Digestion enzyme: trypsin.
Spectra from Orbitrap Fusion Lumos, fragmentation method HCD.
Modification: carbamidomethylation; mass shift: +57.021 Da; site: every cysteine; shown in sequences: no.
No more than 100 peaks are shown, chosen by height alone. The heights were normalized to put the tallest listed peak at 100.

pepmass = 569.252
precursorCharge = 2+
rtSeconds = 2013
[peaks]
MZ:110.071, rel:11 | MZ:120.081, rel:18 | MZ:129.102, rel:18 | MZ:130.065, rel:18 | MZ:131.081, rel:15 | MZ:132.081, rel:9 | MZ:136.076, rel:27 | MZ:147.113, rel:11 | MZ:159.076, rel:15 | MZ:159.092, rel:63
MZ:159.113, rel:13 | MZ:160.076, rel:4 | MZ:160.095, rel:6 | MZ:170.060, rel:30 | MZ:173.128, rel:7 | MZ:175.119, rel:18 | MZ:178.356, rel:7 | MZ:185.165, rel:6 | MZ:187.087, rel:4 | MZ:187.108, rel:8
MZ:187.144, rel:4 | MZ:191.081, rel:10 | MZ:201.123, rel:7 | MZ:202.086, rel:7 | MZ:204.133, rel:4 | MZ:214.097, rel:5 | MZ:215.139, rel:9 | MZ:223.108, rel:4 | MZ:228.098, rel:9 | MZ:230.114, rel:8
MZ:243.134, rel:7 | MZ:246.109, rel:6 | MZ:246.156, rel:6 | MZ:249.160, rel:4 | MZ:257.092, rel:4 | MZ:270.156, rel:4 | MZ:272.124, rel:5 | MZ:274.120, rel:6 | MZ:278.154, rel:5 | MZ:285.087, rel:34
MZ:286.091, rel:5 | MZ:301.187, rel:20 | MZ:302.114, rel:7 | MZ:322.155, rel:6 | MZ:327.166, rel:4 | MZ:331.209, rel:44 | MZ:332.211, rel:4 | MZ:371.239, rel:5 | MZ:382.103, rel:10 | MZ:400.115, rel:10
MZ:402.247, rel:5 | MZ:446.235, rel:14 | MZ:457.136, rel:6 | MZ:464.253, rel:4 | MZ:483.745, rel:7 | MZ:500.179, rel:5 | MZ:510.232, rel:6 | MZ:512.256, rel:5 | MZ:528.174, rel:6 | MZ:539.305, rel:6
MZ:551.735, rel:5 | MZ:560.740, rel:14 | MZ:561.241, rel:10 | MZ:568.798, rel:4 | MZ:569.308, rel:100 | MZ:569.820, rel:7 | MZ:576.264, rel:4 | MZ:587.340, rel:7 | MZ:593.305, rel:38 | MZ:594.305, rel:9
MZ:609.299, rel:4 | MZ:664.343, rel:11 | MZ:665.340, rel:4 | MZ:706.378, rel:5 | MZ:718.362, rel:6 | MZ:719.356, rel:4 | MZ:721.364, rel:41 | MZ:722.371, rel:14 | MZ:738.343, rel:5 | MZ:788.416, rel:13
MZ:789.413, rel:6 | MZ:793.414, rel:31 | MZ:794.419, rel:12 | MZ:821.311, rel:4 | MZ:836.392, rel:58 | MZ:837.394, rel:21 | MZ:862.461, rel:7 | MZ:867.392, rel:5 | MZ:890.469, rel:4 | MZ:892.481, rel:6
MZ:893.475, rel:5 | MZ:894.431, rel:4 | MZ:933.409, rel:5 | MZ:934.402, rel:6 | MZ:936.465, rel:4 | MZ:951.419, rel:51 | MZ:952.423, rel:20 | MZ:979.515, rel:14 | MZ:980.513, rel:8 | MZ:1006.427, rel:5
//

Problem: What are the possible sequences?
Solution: {"WDDGAFDGVR": "99%"}

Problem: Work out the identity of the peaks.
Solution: W immonium at 159.092, y8 at 836.392, y9 at 951.419, y3 at 331.209, y7 at 721.364, y5 at 593.305, y8 isotope at 837.394, y9 isotope at 952.423, y1 at 175.119, F immonium at 120.081, y4 at 446.235, p-NH3++ at 560.740, y7 isotope at 722.371, y6 at 664.343, p-NH3++ isotope at 561.241, y5 isotope at 594.305, b2 at 302.114, W immonium isotope at 160.095, a2 at 274.120, internal DGV at 272.124, y9-H2O at 933.409, y3 isotope at 332.211

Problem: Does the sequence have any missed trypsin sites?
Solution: No.